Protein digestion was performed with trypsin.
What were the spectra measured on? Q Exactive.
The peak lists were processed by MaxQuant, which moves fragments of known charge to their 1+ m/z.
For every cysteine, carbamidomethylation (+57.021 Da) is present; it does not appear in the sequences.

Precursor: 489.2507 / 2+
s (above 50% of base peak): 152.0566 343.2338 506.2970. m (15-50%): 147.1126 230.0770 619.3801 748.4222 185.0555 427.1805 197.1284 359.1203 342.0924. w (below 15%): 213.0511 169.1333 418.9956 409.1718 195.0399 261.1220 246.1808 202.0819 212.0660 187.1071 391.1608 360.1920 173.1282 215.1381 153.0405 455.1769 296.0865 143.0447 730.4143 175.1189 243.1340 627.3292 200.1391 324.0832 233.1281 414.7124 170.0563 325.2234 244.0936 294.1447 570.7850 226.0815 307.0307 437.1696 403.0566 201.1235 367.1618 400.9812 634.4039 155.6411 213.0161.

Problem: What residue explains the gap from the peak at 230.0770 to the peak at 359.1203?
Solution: The residue mass of glutamate (E) is 129.0426, which matches the gap of 129.0433.

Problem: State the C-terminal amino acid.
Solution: Lysine, K.

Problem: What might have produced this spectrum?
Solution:
  DNELYPVK (99%)

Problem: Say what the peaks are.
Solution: 147.11: y1+, 169.13: int(PV-CO), 197.13: int(PV), 202.08: a2+, 212.07: b2-H2O+, 213.05: b2-NH3+, 215.14: int(EL-CO), 226.08: int(NE-H2O), 230.08: b2+, 233.13: int(YP-CO), 243.13: int(EL), 244.09: int(NE), 246.18: y2+, 261.12: int(YP), 325.22: y3-H2O+, 342.09: b3-NH3+, 343.23: y3+, 359.12: b3+, 360.19: int(YPV), 455.18: b4-NH3+, 506.30: y4+, 619.38: y5+, 730.41: y6-H2O+, 748.42: y6+